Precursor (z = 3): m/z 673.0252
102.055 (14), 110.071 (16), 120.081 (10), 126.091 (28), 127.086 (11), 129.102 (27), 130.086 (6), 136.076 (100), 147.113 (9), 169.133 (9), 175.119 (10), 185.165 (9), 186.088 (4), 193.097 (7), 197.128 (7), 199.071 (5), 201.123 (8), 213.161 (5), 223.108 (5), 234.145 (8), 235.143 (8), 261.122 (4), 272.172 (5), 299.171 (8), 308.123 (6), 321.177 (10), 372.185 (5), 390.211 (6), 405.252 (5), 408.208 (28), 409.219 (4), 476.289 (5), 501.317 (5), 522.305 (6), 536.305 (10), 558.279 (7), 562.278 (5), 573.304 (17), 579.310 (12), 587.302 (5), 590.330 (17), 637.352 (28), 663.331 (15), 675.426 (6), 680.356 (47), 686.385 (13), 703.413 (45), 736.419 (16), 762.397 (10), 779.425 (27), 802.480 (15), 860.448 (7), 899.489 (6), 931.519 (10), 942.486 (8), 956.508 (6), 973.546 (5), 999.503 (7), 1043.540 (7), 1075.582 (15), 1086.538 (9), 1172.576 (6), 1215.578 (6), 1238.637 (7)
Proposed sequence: KYIANLVESGYVTK[Carbamyl]SSSK 90%
Chemical formula: C89H145N23O30 | Theoretical neutral mass: 2016.0528 Da | Precursor mass error: +0.5 ppm | Matched intensity: 68% | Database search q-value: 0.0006 | From protein: WXG100 family type VII secretion target (SCO4509, Q9L0T5) | Residues: 59-76 | Species: Streptomyces coelicolor
Marked peaks: 102.055: immonium E; 129.102: y1-H2O; 130.086: y1-NH3; 136.076: immonium Y; 147.113: y1; 185.165: int LV-CO; 186.088: int AN; 201.123: int VT; 213.161: int LV; 234.145: y2; 299.171: int IAN; 308.123: int SGY; 321.177: y3; 390.211: y7++; 405.252: b3; 408.208: y4; 476.289: b4; 562.278: y5-NH3; 573.304: b5-NH3; 579.310: y5; 590.330: b5; 663.331: y6-NH3; 680.356: y6; 686.385: b6-NH3; 703.413: b6; 762.397: y7-NH3; 779.425: y7; 802.480: b7; 931.519: b8; 942.486: y8; 999.503: y9; 1075.582: b10; 1086.538: y10; 1215.578: y11; 1238.637: b11

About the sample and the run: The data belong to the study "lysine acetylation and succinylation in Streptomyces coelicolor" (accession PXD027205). The analysed material came from Streptomyces coelicolor. Cleavage enzyme: trypsin. The mass spectrometer used was Q Exactive HF-X, with HCD as the fragmentation method.